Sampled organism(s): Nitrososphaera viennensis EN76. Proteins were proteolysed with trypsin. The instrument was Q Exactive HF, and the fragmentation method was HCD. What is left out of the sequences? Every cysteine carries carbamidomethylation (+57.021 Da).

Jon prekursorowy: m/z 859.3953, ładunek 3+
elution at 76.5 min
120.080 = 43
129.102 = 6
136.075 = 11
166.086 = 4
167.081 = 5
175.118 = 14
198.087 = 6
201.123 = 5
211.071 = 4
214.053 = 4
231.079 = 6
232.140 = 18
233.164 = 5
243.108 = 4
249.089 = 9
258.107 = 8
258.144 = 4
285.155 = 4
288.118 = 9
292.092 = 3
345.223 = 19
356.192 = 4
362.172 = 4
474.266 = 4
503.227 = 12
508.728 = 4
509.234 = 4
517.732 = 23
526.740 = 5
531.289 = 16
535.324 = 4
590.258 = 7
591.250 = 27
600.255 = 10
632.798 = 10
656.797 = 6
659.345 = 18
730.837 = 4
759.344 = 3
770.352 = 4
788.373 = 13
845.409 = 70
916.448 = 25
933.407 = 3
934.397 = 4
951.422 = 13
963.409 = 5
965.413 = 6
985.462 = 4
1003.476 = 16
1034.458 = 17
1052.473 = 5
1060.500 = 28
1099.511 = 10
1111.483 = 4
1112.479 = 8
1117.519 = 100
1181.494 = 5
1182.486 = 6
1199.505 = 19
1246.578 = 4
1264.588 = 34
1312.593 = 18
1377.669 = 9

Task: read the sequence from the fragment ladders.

The precursor ion (m/z 859.3953, charge 3+) has a neutral mass of 2575.164 Da.

Stepping through the y ions from the C-terminus, beginning from water plus a proton (19.018):
y1 175.118: +156.100 = R
y2 232.140: +57.022 = G
y3 345.223: +113.083 = L/I
y4 474.266: +129.043 = E
y5 531.289: +57.023 = G
y6 659.345: +128.056 = Q
y 845.409: +186.064 = a gap (could be W, or A + D, or E + G, in either order)
y 916.448: +71.039 = A
y 1003.476: +87.028 = S
y 1060.500: +57.024 = G
y 1117.519: +57.019 = G
y 1264.588: +147.069 = F
y 1377.669: +113.081 = L/I
MH+ minus the last y ion: 1198.50 = residues not identified by this step

b series | from N-terminus | start H+ (1.007):
b 285.155: +284.148 = a gap (could be Q + R, in either order)
b 356.192: +71.037 = A
b 503.227: +147.035 = M(+15.99)
b 590.258: +87.031 = S
b 951.422: +361.164 = residues not identified by this step
b 1052.473: +101.051 = T
b 1199.505: +147.032 = M(+15.99)
b 1312.593: +113.088 = L/I

From these steps alone: {284.148}AM(+15.99)S{361.164}TM(+15.99)LFGGSA{186.064}QGELGR. I and L are not distinguished.

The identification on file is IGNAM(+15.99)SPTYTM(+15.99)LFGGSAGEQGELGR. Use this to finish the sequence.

- IGN: calculated 284.148, observed 284.148
- PTY: calculated 361.164, observed 361.164
- GE: calculated 186.064, observed 186.064
Whole peptide: calculated 2575.168 Da, measured 2575.164.

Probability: 0.99
Fragment matches: 175.118 -> y1, 232.140 -> y2, 345.223 -> y3, 474.266 -> y4, 531.289 -> y5, 659.345 -> y6, 845.409 -> y8, 916.448 -> y9, 1003.476 -> y10, 1060.500 -> y11, 1117.519 -> y12, 1264.588 -> y13, 632.798 -> y13++, 1377.669 -> y14, 285.155 -> b3, 356.192 -> b4, 503.227 -> b5, 590.258 -> b6, 951.422 -> b9, 1052.473 -> b10, 1199.505 -> b11, 1312.593 -> b12, 985.462 -> y10-H2O, 1099.511 -> y12-H2O, 1246.578 -> y13-H2O, 770.352 -> b8-H2O, 933.407 -> b9-H2O, 934.397 -> b9-NH3, 1034.458 -> b10-H2O, 1181.494 -> b11-H2O, 1182.486 -> b11-NH3, 231.079 -> internal TM(+15.99)-H2O, 243.108 -> internal GNA, 249.089 -> internal TM(+15.99), 258.107 -> internal EQ, 362.172 -> internal PTY, 120.080 -> immonium F, 136.075 -> immonium Y